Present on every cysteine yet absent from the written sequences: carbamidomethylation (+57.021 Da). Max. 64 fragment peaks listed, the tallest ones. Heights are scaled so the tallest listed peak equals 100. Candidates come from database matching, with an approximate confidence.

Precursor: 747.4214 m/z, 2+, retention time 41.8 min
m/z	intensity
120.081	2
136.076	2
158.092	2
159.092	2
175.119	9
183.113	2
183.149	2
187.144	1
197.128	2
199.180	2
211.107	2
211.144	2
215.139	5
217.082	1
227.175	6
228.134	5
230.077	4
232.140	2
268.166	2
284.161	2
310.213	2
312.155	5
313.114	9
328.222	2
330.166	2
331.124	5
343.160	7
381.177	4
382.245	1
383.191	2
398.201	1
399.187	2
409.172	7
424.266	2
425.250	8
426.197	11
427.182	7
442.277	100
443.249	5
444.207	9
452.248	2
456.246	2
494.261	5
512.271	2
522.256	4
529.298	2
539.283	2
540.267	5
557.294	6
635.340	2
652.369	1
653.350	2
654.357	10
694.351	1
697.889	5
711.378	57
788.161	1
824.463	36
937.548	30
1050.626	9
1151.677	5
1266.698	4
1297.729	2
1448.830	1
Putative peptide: LNDTLLLGPDPLGR, 0.99
Elemental formula: C66H112N18O21; Matched intensity: 82%; Precursor neutral mass: 1492.828 Da; Order not fixed by the main ion series: L1-N2, P9-D10, P11-L12
Marked peaks:
120.081	2	unknown
136.076	2	unknown
158.092	2	y1-NH3
159.092	2	unknown
175.119	9	y1
183.113	2	unknown
183.149	2	internal PL-CO
187.144	1	internal TL-CO
197.128	2	internal TL-H2O
199.180	2	internal LL-CO
211.107	2	b2-NH3
211.144	2	internal PL
215.139	5	internal TL
217.082	1	internal DT
227.175	6	internal LL
228.134	5	b2
230.077	4	internal ND
232.140	2	y2
268.166	2	internal LGP
284.161	2	unknown
310.213	2	internal TLL-H2O
312.155	5	internal DTL-H2O
313.114	9	internal NDT-H2O
328.222	2	internal TLL
330.166	2	internal DTL
331.124	5	internal NDT
343.160	7	b3
381.177	4	unknown
382.245	1	unknown
383.191	2	internal LGPD
398.201	1	unknown
399.187	2	unknown
409.172	7	unknown
424.266	2	y4-H2O
425.250	8	y4-NH3
426.197	11	b4-H2O
427.182	7	b4-NH3
442.277	100	y4
443.249	5	internal DTLL
444.207	9	b4
452.248	2	unknown
456.246	2	unknown
494.261	5	unknown
512.271	2	unknown
522.256	4	unknown
529.298	2	a5
539.283	2	b5-H2O
540.267	5	b5-NH3
557.294	6	b5
635.340	2	unknown
652.369	1	b6-H2O
653.350	2	b6-NH3
654.357	10	y6
694.351	1	y7-NH3
697.889	5	unknown
711.378	57	y7
788.161	1	unknown
824.463	36	y8
937.548	30	unknown
1050.626	9	y10
1151.677	5	y11
1266.698	4	y12
1297.729	2	unknown
1448.830	1	unknown

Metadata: Digestion was done with trypsin. Mass spectrometer: Orbitrap Fusion.